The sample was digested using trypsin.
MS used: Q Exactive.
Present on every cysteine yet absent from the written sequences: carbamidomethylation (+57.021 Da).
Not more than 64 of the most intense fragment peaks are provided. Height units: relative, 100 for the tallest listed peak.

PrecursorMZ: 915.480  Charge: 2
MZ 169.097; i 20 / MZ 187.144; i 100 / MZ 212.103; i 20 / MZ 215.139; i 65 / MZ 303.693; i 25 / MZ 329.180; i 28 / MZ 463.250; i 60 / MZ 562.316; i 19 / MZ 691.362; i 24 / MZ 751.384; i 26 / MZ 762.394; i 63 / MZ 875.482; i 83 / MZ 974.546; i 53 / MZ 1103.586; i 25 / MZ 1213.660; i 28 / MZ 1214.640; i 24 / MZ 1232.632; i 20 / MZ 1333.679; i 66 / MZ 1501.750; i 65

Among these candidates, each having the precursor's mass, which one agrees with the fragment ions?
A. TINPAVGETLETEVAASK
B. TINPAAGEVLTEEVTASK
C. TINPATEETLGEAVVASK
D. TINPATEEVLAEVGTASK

(D)
b and y ions matched in the spectrum: 5 for A, 5 for B, 8 for C and 13 for D.

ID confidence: high
Labelled peaks:
m/z 169.10: internal PA
m/z 187.14: a2
m/z 212.10: internal NP
m/z 215.14: b2
m/z 329.18: b3
m/z 463.25: y5
m/z 562.32: y6
m/z 691.36: y7
m/z 751.38: y15++
m/z 762.39: y8
m/z 875.48: y9
m/z 974.55: y10
m/z 1103.59: y11
m/z 1232.63: y12
m/z 1333.68: y13
m/z 1501.75: y15